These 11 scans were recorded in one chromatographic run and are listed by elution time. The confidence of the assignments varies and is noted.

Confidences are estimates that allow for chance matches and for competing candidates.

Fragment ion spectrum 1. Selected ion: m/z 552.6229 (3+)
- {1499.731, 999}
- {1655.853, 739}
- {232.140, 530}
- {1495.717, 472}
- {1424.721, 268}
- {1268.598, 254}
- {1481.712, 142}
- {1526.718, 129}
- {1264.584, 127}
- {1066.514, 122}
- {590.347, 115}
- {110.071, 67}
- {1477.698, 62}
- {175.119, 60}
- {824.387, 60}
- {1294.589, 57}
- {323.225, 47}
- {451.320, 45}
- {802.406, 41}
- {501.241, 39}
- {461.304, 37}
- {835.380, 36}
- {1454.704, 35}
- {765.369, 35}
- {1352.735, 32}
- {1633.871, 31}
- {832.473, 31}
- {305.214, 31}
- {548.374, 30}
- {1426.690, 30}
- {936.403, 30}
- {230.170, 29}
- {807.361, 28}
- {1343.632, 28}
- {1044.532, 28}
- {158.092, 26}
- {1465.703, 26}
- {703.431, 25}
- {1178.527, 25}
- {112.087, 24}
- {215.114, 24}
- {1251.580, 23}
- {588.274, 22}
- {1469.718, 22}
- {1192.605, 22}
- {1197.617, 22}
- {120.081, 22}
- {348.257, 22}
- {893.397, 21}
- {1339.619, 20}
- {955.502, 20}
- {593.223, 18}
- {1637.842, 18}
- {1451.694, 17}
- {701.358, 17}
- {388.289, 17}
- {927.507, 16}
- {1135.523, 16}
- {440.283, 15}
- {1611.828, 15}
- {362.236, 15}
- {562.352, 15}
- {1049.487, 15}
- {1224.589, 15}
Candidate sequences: {"(+304.21)-GVEIETISPGDGR with a sodium ion in place of a proton (+21.982 Da) (unlocalised)": 0.90}
Explained peaks: 112.087 imm(R-NH3) | 158.092 y1-NH3 | 175.119 y1 | 215.114 y2-NH3 | 232.140 y2 | 305.214 intact tag | 362.236 b1 | 461.304 b2 | 501.241 y5 | 562.352 a3 | 588.274 y6 | 590.347 b3 | 701.358 y7 | 703.431 b4 | 802.406 y8 | 927.507 a6 | 936.403 y9-NH3 | 955.502 b6 | 1049.487 y10-NH3 | 1066.514 y10 | 1178.527 y11-NH3 | 1424.721 b11 | 1655.853 prec

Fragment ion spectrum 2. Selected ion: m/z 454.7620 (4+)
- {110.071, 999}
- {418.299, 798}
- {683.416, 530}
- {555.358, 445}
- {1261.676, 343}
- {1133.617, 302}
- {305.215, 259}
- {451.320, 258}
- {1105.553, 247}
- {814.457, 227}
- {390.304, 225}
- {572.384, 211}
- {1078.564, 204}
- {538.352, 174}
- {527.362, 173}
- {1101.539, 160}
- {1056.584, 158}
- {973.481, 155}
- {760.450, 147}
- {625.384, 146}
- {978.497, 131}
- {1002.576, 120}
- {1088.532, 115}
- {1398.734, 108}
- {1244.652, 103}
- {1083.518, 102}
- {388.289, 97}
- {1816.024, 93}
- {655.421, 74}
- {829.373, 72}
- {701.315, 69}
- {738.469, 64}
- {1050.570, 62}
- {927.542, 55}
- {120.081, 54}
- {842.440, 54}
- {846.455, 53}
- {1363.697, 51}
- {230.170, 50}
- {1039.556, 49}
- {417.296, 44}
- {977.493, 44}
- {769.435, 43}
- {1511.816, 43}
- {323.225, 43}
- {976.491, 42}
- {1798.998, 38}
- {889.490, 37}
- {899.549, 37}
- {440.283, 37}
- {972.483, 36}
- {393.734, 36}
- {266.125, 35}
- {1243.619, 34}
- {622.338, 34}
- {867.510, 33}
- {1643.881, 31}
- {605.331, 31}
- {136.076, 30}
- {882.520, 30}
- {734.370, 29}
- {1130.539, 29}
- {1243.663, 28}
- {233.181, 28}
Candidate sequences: {"(+304.21)-LHQMIELSSK(+304.21) and a sodium ion in place of a proton (+21.982 Da), position not fixed by the fragments": 0.90}
Explained peaks: 110.071 imm(H) | 266.125 int(HQ) | 305.215 intact tag | 390.304 a1 | 418.299 b1 | 451.320 y1 | 527.362 a2 | 538.352 y2 | 555.358 b2 | 622.338 y8-H2O²⁺ | 625.384 y3 | 655.421 a3 | 683.416 b3 | 738.469 y4 | 814.457 b4 | 889.490 y5 | 899.549 a5 | 927.542 b5 | 1002.576 y6 | 1050.570 a6 | 1078.564 b6 | 1133.617 y7 | 1243.663 y8-H2O | 1244.652 y8-NH3 | 1261.676 y8 | 1398.734 y9 | 1816.024 prec

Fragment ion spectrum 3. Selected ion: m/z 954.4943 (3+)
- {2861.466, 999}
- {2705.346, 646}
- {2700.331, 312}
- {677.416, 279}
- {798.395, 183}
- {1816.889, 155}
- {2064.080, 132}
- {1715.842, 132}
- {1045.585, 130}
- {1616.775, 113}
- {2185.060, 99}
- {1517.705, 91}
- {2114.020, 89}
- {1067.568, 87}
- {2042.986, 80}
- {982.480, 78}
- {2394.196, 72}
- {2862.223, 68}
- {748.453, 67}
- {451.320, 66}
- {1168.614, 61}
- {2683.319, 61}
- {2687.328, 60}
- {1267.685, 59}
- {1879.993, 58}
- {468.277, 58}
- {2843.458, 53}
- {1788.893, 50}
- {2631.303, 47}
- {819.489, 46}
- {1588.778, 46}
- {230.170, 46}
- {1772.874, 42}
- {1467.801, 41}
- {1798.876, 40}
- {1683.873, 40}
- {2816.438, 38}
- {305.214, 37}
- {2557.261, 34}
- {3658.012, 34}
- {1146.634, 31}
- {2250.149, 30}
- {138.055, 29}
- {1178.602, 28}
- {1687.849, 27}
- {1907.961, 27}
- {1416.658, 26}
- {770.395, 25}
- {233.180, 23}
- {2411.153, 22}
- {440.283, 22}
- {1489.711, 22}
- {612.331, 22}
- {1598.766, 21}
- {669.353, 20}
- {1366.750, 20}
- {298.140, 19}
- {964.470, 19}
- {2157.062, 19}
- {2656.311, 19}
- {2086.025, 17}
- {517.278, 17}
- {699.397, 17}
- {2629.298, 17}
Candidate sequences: {"(+304.21)-YGSGEPSPVSETVVTPEAAPEK(+304.21) and a sodium ion in place of a proton (+21.982 Da), position not fixed by the fragments": 0.90}
Explained peaks: 298.140 int(PEA) | 305.214 intact tag | 440.283 a1 | 451.320 y1 | 468.277 b1 | 612.331 b3 | 669.353 b4 | 677.416 y3 | 748.453 y4 | 770.395 a5 | 798.395 b5 | 819.489 y5 | 964.470 b7-H2O | 982.480 b7 | 1045.585 y7 | 1146.634 y8 | 1178.602 b9 | 1416.658 b11 | 1489.711 a12 | 1517.705 b12 | 1588.778 a13 | 1598.766 b13-H2O | 1616.775 b13 | 1683.873 y13 | 1687.849 a14 | 1715.842 b14 | 1788.893 a15 | 1798.876 b15-H2O | 1816.889 b15 | 1879.993 y15 | 2042.986 b17 | 2064.080 y17 | 2086.025 a18 | 2114.020 b18 | 2157.062 a19 | 2185.060 b19 | 2250.149 y19 | 2394.196 y21 | 2411.153 b21 | 2861.466 prec

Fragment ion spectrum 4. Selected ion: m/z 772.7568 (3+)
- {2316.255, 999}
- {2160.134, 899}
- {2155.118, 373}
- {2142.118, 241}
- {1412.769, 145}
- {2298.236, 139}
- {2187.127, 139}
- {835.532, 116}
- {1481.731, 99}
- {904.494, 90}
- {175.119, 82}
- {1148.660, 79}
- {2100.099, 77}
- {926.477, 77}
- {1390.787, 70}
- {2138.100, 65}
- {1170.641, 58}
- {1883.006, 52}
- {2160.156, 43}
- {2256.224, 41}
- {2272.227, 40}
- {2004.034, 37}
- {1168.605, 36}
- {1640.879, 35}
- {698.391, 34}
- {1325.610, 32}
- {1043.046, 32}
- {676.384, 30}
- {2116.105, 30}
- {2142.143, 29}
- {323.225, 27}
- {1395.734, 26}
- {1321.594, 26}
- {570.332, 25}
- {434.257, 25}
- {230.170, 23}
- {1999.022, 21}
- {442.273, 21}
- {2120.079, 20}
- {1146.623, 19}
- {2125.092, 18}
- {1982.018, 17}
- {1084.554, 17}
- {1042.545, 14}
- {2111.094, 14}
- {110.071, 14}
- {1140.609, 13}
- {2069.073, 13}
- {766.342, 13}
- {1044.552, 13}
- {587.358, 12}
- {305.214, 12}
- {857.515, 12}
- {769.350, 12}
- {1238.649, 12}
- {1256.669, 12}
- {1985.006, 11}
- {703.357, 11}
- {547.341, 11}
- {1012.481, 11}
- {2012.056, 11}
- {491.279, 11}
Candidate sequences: {"(+304.21)-EIEIDIEPTDK(+304.21)VER with a sodium ion in place of a proton (+21.982 Da); the site is not settled": 0.90}
Explained peaks: 175.119 y1 | 305.214 intact tag | 434.257 b1 | 547.341 b2 | 676.384 b3 | 835.532 y4 | 904.494 b5 | 1140.609 a7 | 1148.660 y7 | 1168.605 b7 | 1395.734 y9-NH3 | 1412.769 y9 | 1481.731 b10 | 1640.879 y11 | 1883.006 y13 | 2142.143 b13 | 2316.255 prec

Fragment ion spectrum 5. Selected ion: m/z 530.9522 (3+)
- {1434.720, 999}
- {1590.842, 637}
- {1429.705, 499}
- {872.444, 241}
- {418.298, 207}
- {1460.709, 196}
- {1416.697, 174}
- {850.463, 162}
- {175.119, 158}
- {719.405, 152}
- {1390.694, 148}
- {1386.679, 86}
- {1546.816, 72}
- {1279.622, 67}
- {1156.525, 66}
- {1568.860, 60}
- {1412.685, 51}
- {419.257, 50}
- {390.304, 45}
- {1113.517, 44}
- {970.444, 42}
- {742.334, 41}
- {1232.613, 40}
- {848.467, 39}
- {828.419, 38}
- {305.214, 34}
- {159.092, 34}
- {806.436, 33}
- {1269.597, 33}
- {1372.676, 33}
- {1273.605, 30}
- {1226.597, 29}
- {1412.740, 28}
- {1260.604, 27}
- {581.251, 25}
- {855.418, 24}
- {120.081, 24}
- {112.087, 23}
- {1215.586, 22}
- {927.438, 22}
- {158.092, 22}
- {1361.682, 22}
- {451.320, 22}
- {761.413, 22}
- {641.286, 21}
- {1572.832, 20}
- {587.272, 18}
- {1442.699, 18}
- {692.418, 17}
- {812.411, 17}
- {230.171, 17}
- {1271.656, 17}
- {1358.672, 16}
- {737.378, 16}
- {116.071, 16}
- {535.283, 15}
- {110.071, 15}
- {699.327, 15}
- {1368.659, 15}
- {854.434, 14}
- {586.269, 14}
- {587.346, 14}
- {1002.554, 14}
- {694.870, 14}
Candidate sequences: {"(+304.21)-LWDLTTGTTTR with a sodium ion in place of a proton (+21.982 Da); the site is not settled": 0.90}
Explained peaks: 112.087 imm(R-NH3) | 158.092 y1-NH3 | 159.092 imm(W) | 175.119 y1 | 305.214 intact tag | 390.304 a1 | 418.298 b1 | 535.283 y5 | 737.378 y7 | 850.463 y8 | 970.444 y9-NH3 | 1156.525 y10-NH3 | 1590.842 prec

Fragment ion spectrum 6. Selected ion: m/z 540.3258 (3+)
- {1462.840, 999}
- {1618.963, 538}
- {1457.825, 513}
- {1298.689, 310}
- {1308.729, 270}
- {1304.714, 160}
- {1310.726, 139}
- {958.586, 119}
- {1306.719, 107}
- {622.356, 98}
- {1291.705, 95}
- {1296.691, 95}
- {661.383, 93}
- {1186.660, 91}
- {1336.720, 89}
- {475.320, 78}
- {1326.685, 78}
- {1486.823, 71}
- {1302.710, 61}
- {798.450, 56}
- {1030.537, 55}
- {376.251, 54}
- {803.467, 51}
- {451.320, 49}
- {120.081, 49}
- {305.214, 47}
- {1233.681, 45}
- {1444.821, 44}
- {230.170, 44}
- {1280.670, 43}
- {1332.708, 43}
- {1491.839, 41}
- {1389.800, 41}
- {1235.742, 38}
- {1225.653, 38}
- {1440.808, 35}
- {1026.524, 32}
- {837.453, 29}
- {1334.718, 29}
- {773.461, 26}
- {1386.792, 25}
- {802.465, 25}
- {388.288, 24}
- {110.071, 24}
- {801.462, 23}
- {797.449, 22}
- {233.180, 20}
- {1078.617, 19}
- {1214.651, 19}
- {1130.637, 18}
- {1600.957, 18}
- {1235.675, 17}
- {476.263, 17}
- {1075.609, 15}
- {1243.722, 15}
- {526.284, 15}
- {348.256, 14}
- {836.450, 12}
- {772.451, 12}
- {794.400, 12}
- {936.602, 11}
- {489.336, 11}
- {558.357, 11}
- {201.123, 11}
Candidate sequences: unidentified

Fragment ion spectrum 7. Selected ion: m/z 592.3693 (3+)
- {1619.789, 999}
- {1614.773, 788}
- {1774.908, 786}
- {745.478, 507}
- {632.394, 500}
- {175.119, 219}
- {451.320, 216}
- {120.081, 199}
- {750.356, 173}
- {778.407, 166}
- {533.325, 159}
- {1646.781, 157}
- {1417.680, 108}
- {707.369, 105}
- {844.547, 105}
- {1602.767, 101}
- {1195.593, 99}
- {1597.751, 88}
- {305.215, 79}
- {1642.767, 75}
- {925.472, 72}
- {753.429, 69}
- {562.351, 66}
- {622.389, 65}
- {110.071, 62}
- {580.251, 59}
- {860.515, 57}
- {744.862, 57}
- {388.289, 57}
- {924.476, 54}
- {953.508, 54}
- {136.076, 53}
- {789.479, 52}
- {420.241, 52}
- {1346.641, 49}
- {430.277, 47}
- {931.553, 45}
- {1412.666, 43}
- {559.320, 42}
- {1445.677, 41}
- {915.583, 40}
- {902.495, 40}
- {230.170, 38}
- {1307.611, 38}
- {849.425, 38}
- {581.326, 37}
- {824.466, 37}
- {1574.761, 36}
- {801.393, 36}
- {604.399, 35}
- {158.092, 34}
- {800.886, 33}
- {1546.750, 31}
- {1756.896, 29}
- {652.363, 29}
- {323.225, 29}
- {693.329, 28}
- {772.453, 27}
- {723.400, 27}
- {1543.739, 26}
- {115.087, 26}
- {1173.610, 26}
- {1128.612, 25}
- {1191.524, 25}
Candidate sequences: {"(+304.21)-DLVIVAAN(-17.03)LQK(+304.21)": 0.45, "(+304.21)-DLVIVAANLQ(-17.03)K(+304.21)": 0.25, "something else": 0.30}
The peaks do not settle the modification site.
Explained peaks (best match): 305.215 intact tag | 420.241 b1 | 451.320 y1 | 533.325 b2 | 562.351 y2-NH3 | 604.399 a3 | 632.394 b3 | 745.478 b4 | 772.453 y4-NH3 | 789.479 y4 | 844.547 b5 | 860.515 y5 | 915.583 b6 | 931.553 y6

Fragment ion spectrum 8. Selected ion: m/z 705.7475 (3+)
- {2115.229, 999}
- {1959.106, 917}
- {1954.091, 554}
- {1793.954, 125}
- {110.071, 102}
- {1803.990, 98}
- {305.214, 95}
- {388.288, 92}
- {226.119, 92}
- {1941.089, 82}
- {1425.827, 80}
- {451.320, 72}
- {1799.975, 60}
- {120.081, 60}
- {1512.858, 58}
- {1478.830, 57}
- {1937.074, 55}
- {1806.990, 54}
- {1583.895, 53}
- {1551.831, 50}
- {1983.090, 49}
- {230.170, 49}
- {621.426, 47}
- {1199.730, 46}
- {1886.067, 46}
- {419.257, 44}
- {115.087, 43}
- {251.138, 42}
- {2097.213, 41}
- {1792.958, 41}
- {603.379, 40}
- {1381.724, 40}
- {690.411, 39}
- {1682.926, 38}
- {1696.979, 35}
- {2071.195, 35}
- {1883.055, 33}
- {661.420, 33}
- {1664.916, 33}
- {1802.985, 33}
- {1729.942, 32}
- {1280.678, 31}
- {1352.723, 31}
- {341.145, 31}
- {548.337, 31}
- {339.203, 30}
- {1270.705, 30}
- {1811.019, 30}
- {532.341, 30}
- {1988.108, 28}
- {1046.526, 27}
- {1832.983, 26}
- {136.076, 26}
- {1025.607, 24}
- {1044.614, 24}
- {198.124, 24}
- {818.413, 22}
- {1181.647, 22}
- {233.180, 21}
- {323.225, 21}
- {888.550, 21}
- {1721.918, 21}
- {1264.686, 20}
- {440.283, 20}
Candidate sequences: {"(+304.21)-NLASPEGTLATLGLK(+304.21), carrying a sodium ion in place of a proton (+21.982 Da) at an undetermined site": 0.40, "something else": 0.60}
Explained peaks: 305.214 intact tag | 419.257 b1 | 451.320 y1 | 532.341 b2 | 603.379 b3 | 621.426 y3 | 690.411 b4 | 1280.678 b10 | 1381.724 b11 | 1425.827 y11 | 1512.858 y12 | 1551.831 b13 | 1583.895 y13 | 1664.916 b14 | 1696.979 y14 | 2115.229 prec

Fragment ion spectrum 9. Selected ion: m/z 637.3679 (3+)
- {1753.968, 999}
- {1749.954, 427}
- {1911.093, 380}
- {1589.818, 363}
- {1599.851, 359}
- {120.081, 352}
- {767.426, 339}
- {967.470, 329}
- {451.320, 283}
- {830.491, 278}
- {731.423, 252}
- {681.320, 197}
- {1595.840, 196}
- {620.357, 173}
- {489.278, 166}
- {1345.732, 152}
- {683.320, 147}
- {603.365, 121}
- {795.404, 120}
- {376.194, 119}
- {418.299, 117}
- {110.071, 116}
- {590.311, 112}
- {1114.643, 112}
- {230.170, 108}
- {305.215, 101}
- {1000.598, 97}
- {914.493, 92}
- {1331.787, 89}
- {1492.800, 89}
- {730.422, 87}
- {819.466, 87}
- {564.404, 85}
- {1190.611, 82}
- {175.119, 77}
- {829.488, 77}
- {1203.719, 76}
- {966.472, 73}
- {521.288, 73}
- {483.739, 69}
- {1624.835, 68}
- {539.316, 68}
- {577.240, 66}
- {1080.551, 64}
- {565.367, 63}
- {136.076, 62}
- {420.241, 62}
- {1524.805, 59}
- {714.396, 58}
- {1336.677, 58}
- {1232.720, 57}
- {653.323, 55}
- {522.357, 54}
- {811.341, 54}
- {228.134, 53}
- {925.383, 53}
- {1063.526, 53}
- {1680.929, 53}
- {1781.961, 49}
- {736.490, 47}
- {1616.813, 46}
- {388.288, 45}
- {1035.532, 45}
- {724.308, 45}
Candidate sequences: unknown

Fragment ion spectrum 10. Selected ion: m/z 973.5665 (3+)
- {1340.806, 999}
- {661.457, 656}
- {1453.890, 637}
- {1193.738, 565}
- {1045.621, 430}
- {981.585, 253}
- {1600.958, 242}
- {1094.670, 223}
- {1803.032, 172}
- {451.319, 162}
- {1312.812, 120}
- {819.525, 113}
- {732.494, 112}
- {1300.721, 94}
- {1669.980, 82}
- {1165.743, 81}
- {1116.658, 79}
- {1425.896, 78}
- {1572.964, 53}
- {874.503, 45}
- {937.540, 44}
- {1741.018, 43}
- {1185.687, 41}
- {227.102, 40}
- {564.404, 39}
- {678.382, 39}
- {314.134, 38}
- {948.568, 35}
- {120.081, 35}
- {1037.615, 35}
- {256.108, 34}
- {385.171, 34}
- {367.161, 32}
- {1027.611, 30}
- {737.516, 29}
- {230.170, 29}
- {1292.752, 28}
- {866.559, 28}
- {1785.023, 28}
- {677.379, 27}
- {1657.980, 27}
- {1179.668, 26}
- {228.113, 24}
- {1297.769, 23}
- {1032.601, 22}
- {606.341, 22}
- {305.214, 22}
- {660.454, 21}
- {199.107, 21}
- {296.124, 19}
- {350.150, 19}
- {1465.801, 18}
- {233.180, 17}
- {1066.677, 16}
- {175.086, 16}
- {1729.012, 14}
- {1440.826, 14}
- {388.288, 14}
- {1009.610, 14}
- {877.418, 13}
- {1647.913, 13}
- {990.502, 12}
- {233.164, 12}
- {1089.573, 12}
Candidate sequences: {"(+304.21)-K(+304.21)EDLVFIFW(+15.99)APESAPLK(+304.21)": 0.90}
PTMs: a TMTpro tag on the N-terminus, a TMTpro tag on K1, oxidation on W9 and a TMTpro tag on K17 | Chemical formula: C121[13C]21H219N23[15N]6O35 | Calculated monoisotopic mass: 2917.6775 Da | Backbone bonds with an ion: 16 of 16 | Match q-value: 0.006 | Order not shown by the fragments: none
Explained peaks: 120.081 imm(F) | 199.107 int(PE-CO) | 227.102 int(PE) | 296.124 int(PES-H2O) | 305.214 intact tag | 314.134 int(PES) | 350.150 int(FW(+15.99)) | 385.171 int(APES) | 451.319 y1 | 564.404 y2 | 661.457 y3 | 732.494 y4 | 737.516 b1 | 819.525 y5 | 866.559 b2 | 937.540 b10²⁺ | 948.568 y6 | 981.585 b3 | 1027.611 y7-H2O | 1045.621 y7 | 1066.677 a4 | 1094.670 b4 | 1116.658 y8 | 1165.743 a5 | 1193.738 b5 | 1300.721 y9-H2O | 1312.812 a6 | 1340.806 b6 | 1425.896 a7 | 1453.890 b7 | 1465.801 y10 | 1572.964 a8 | 1600.958 b8 | 1785.023 b9-H2O | 1803.032 b9

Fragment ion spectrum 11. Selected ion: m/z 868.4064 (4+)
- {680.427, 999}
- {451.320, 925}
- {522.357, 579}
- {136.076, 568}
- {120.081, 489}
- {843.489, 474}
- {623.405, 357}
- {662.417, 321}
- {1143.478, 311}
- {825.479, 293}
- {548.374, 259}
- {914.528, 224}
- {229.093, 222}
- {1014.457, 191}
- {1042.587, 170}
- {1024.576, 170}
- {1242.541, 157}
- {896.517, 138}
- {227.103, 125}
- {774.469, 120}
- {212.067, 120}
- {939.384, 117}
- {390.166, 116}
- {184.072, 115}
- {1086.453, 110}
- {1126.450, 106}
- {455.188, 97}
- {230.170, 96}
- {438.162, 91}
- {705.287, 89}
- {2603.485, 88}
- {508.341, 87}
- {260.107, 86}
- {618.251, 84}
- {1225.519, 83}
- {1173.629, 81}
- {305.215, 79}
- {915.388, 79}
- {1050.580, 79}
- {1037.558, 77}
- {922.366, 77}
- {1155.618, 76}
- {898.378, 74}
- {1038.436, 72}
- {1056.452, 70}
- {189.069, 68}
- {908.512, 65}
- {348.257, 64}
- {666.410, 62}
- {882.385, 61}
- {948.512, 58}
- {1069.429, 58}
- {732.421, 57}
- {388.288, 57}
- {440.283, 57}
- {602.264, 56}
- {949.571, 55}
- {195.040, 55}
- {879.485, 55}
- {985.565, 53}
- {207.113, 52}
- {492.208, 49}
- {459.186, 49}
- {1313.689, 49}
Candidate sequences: {"NNPEYSSFFGVMGASSAM(+15.99)VFSAMGAAYGTAK(+304.21)": 0.55, "NNPEYSSFFGVM(+15.99)GASSAMVFSAMGAAYGTAK(+304.21)": 0.40}
The peaks do not settle the modification site.
Explained peaks (best match): 120.081 imm(F) | 136.076 imm(Y) | 189.069 int(MG) | 212.067 b2-NH3 | 227.103 int(PE) | 229.093 b2 | 260.107 int(MGA) | 305.215 intact tag | 390.166 int(PEY) | 438.162 b4-NH3 | 451.320 y1 | 455.188 b4 | 522.357 y2 | 618.251 b5 | 623.405 y3 | 662.417 y4-H2O | 680.427 y4 | 705.287 b6 | 825.479 y5-H2O | 843.489 y5 | 896.517 y6-H2O | 914.528 y6 | 922.366 b8-NH3 | 939.384 b8 | 985.565 y7 | 1024.576 y8-H2O | 1042.587 y8 | 1069.429 b9-NH3 | 1086.453 b9 | 1126.450 b10-NH3 | 1143.478 b10 | 1155.618 y9-H2O | 1173.629 y9 | 1225.519 b11-NH3 | 1242.541 b11 | 1313.689 y11-H2O

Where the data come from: The sample derives from Rattus norvegicus. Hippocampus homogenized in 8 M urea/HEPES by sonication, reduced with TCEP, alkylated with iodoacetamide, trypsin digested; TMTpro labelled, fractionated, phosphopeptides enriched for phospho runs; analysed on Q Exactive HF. Sample details: material: hippocampus; time: young adult (8 weeks old at start); tmt mix: ethanol gavage and water gavage rats; fraction: 14. Digestion was done with trypsin. For these measurements the instrument was Q Exactive HF.